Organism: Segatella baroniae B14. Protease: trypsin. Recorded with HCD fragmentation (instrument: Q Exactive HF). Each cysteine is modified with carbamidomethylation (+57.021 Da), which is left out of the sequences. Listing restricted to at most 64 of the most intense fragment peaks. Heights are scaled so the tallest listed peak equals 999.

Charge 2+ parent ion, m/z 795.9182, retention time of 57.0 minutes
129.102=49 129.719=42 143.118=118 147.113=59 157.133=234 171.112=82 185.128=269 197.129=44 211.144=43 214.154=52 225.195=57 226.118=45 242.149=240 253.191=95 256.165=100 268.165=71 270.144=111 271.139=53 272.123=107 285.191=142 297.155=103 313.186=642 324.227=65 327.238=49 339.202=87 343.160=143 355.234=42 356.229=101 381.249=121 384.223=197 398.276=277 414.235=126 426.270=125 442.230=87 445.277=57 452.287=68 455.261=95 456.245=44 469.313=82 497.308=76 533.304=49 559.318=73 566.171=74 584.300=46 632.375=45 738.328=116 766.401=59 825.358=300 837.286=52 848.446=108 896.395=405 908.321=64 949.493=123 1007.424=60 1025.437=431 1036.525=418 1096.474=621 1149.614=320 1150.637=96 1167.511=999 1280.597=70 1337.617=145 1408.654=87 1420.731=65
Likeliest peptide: AVS[+27.9949]GVISTSEVTGVTR (0.85); else none of these (0.15)
Monoisotopic mass: 1589.8261 Da
Bonds covered: 8 of 15
Source protein: Putative lipoprotein (PBR_1964, D8DWD4)
Protein positions: 213-228
Protein's organism: Segatella baroniae
Neutral mass: 1589.822 Da
Identified fragments: a2 (143.118), b2 (171.112), b4 (343.160), a5 (414.235), b5 (442.230), y5 (533.304), y6 (632.375), y8 (848.446), y9 (949.493), y10 (1036.525), y11 (1149.614), y14 (1420.731)